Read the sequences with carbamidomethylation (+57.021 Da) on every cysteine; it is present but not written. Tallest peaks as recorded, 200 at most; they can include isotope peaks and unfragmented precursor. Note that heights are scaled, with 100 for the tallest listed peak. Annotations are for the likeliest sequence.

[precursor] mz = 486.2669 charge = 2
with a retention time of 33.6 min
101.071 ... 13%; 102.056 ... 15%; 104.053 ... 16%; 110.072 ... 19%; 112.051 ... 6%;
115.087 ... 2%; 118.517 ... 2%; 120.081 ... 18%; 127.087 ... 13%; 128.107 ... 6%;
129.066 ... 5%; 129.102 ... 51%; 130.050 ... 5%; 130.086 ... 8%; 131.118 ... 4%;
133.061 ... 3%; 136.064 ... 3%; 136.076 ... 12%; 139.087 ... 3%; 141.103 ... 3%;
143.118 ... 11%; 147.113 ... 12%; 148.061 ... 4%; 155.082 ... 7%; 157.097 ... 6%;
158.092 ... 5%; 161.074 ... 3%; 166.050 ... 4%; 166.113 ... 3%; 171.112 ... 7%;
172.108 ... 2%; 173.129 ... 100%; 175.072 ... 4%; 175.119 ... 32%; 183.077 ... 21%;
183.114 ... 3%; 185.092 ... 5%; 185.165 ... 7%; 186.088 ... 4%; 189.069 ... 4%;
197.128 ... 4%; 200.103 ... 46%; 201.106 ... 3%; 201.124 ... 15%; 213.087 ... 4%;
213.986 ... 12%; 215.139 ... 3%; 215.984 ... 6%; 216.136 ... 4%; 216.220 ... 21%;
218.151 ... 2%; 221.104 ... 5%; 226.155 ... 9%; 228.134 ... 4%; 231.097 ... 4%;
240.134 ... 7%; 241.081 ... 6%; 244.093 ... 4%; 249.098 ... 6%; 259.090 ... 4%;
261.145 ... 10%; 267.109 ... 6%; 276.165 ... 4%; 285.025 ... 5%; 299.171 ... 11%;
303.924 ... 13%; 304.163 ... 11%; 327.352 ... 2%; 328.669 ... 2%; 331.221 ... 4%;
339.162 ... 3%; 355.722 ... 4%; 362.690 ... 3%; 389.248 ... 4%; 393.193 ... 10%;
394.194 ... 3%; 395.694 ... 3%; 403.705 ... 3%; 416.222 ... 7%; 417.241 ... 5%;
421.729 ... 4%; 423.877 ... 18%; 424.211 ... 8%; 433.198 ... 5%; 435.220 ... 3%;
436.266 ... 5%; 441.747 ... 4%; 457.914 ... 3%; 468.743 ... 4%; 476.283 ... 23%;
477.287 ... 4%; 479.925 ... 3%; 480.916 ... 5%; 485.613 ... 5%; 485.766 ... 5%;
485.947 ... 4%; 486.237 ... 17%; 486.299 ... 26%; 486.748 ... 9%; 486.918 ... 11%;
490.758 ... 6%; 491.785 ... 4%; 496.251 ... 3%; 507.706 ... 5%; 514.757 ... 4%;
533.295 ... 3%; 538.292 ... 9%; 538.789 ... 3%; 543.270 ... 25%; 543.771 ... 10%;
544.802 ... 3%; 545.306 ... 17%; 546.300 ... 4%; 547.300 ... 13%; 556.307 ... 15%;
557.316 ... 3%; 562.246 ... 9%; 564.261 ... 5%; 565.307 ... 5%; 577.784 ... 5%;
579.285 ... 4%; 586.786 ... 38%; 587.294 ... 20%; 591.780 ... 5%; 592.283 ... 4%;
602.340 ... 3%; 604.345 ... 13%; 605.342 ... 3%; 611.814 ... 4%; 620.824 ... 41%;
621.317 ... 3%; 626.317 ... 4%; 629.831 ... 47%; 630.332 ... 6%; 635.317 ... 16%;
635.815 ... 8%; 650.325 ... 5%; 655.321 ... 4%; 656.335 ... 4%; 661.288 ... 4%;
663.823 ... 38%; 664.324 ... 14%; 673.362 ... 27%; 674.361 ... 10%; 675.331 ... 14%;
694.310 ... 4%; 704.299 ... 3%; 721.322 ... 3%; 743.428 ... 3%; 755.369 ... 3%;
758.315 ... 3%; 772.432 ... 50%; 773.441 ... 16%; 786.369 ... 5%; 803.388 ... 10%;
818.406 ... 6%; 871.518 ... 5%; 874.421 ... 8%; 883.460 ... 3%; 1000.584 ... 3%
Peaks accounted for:
* 175.119 = y1
* 304.163 = y2
* 417.241 = y3
* 545.306 = y4
* 673.362 = y5
* 772.432 = y6
* 200.103 = b2
* 299.171 = b3
* 158.092 = y1-NH3
* 656.335 = y5-NH3
* 328.669 = y5-NH3++
* 883.460 = y7-NH3
* 441.747 = y7-H2O++
* 183.077 = b2-NH3
* 172.108 = a2
* 101.071 = imm Q
* 102.056 = imm E
* 201.106 = b2 M+1
* 674.361 = y5 M+1
* 773.441 = y6 M+1
Candidates, best first:
* AQVQQLER	confident, 99%
Modifications: none
Formula: C40H70N14O14
Monoisotopic mass: 970.5196 Da
Mass error: -0.4 ppm
Bond coverage: 6 of 7
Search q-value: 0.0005
Source protein: Golgin subfamily A member 4 (Golga4, Q91VW5)

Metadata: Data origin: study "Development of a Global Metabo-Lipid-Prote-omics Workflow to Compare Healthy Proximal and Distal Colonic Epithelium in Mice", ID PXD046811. The sample under study is from Mus musculus. MTBE/MeOH/NH4Cl extraction; protein pellet lysed in urea, reduced, alkylated, trypsin digested, C18 desalted; nanoLC Q Exactive HF-X, DDA, positive mode. Recorded for this sample: genotype: wild type; health: healthy. Proteolysis: trypsin. Run on Q Exactive HF-X, fragmented with HCD.